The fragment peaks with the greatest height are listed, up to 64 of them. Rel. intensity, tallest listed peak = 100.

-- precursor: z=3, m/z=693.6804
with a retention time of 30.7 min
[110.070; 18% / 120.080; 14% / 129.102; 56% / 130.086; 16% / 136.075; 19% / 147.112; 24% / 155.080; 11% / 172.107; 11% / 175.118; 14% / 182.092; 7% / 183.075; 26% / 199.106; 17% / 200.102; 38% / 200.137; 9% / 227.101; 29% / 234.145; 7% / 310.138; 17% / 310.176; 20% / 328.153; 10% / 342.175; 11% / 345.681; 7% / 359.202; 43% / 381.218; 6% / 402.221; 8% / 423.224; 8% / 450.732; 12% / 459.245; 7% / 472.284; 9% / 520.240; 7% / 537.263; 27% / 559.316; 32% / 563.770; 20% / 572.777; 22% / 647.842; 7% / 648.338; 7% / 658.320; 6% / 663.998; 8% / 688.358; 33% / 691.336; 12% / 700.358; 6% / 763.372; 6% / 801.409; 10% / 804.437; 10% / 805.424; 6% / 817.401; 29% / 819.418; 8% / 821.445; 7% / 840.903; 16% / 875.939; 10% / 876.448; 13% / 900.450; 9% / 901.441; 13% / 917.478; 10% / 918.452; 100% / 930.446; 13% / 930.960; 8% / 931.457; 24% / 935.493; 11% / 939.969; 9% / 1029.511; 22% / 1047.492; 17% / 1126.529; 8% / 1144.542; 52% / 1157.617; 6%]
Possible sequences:
1. QAAKPPDLNPETEESIPSR (confidence 0.99)
Mods: none | Theoretical neutral mass: 2078.0280 Da | Mass error: -4.2 ppm | Bond coverage: 12 of 18 | Observed mass: 2078.019 Da | Residues whose order the peaks leave open: Q1-A2, A3-K4, P5-L8, P17-S18
What each peak is: 172.11: a2, 175.12: y1, 182.09: b2-H2O, 183.08: b2-NH3, 199.11: int(PE-CO), 200.10: b2, 200.14: int(AK), 227.10: int(PE), 310.14: int(PPD), 342.18: y3-NH3, 345.68: b7-H2O++, 359.20: y3, 381.22: b4-H2O, 402.22: b8-H2O++, 423.22: int(PPDL), 459.25: b9-H2O++, 472.28: y4, 537.26: int(PPDLN), 559.32: y5, 563.77: y10-H2O++, 572.78: y10++, 688.36: y6, 691.34: b7-NH3, 817.40: y7, 821.45: b8, 840.90: y15++, 917.48: b9-H2O, 918.45: y8, 931.46: y17-H2O++, 935.49: b9, 1047.49: y9, 1126.53: y10-H2O, 1144.54: y10

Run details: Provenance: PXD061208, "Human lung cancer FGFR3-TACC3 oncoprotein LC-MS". Source species: Homo sapiens. Experimental condition: strain: A549; material: cell lysate immunoprecipitate; extract: anti-FLAG immunoprecipitation. Protease for the digest: trypsin. MS2 spectra: HCD, acquired on Orbitrap Exploris 480.